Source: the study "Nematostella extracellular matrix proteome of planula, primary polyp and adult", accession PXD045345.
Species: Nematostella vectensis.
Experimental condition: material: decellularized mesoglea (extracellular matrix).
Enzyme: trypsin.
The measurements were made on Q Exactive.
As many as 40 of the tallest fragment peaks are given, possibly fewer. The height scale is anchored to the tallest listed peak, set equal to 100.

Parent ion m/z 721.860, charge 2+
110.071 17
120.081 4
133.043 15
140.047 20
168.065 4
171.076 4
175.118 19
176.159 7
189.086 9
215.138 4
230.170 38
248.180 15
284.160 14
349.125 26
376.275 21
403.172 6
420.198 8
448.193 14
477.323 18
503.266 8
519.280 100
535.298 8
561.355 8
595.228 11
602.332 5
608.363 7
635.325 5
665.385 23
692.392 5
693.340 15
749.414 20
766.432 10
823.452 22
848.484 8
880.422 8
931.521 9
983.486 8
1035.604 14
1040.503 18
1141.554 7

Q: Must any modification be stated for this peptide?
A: Yes, it carries carbamidomethylation on C6 and a TMT 6/10/11-plex tag on K12.

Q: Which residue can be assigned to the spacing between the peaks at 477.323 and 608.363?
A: The gap comes to 131.040. The residue that fits is methionine (M), residue mass 131.040.

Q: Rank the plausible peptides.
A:
- TSLTGC[+57.0215]GTGMTK[+229.1629] | 90%

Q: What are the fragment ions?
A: immonium C(cam) (133.043) | b2-H2O (171.076) | b2 (189.086) | tag ion (230.170) | b3-H2O (284.160) | y1 (376.275) | y2 (477.323) | y3 (608.363) | y4 (665.385) | y5 (766.432) | y6 (823.452) | y7 (983.486) | y8 (1040.503) | y9 (1141.554)

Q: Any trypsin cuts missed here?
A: Missed sites: 0.

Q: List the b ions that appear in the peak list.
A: b2.

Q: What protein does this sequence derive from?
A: Uncharacterized protein (NEMVEDRAFT_v1g238064, A7RGF1), residues 230 to 241.

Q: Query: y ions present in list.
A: y1, y2, y3, y4, y5, y6, y7, y8 and y9.